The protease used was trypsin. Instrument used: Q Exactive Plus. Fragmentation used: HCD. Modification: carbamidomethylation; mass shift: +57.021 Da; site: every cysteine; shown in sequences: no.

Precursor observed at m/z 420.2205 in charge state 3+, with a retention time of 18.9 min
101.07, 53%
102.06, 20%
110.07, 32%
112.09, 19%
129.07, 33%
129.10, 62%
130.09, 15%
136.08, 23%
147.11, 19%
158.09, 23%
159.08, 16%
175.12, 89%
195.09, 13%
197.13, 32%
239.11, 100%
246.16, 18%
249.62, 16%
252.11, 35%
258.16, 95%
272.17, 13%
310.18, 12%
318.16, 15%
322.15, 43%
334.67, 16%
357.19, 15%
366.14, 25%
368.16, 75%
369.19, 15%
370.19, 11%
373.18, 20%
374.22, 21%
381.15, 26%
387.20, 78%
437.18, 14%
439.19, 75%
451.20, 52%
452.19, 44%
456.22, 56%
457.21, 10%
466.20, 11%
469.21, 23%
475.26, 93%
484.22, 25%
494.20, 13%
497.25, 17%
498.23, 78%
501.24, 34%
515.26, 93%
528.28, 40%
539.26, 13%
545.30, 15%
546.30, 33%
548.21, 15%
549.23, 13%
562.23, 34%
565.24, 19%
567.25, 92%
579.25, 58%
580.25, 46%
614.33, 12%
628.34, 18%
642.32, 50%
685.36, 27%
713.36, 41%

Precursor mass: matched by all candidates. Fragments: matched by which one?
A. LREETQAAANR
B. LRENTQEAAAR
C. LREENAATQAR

C fits best.

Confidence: 99%
Assigned peaks: 101.07: imm(Q), 102.06: imm(E), 112.09: imm(R-NH3), 158.09: y1-NH3, 175.12: y1, 246.16: y2, 357.19: b6++, 374.22: y3, 475.26: y4, 528.28: b4, 546.30: y5, 614.33: a5, 642.32: b5, 685.36: a6, 713.36: b6
Further peaks fit a co-eluting peptide: THEAQIQEM(+15.99)R/3 at m/z 420.20, with 239.11: b2, 322.15: y2, 368.16: b3, 439.19: b4, 451.20: y3, 567.25: b5, 579.25: y4